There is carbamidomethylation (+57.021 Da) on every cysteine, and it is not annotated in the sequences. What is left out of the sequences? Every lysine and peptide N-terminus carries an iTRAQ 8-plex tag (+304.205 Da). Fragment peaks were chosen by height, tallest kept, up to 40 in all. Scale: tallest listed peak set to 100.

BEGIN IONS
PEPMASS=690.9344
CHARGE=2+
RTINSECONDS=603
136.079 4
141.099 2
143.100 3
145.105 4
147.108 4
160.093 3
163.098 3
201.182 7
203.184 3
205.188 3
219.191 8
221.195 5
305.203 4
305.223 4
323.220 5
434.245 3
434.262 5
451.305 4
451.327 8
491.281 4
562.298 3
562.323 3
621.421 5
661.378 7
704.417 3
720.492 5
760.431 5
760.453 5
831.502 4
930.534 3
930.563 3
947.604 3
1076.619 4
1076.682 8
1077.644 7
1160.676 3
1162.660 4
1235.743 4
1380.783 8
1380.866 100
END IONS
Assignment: EGAVVAVK
Conf.: 99%
Modifications: only the fixed ones
Calculated monoisotopic mass: 1379.8598 Da
Matched intensity: 19%
Bond coverage: 7 of 7
Protein match: Cysteine proteinase (Ahy_A06g030910, A0A445CXS3)
Species: Arachis hypogaea
Measured neutral mass: 1379.854 Da
Order taken from the database: none
Identified fragments:
434.262 → b1
451.327 → y1
491.281 → b2
562.323 → b3
621.421 → y3
661.378 → b4
720.492 → y4
760.453 → b5
831.502 → b6
930.563 → b7
947.604 → y7

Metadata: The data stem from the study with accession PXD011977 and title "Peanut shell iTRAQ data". The sample is from Arachis hypogaea. The sample: run type: fraction series; material: shell; extract: high-pH reversed-phase peptide fraction; itraq channels: mixed treatment conditions. Digestion was done with trypsin. The experiment used TripleTOF 5600 as its mass spectrometer.